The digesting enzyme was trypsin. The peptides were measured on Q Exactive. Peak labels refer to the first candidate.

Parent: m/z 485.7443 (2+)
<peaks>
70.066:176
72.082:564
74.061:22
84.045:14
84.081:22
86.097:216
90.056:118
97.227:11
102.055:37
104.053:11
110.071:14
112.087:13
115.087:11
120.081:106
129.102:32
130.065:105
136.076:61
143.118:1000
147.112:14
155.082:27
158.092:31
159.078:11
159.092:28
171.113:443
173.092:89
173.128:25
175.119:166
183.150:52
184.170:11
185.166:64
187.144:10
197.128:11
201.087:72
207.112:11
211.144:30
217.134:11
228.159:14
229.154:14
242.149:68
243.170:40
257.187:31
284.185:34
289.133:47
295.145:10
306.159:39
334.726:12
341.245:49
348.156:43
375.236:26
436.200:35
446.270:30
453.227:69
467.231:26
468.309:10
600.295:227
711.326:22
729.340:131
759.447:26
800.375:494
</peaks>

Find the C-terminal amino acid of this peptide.
Arginine, written R.

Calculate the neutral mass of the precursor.
969.474 Da, found by subtracting 1.00728 from the m/z and multiplying the difference by 2.

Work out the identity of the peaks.
143.118 a2
72.082 Imm-V
800.375 y6
171.113 b2
600.295 y4
175.119 y1
729.340 y5
120.081 Imm-F
173.092 int AE-28
201.087 int AE
453.227 y3
242.149 b3
289.133 y2-17
348.156 int AEF
306.159 y2
102.055 Imm-E
436.200 y3-17
158.092 y1-17
711.326 y5-18
84.045 Imm-E-18
112.087 Imm-R-17
104.053 Imm-M
295.145 int FF

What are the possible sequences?
AVAEFFMR
Match confidence: firm

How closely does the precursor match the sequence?
Referenced to the computed m/z of 485.7444, the error is -0.2 ppm.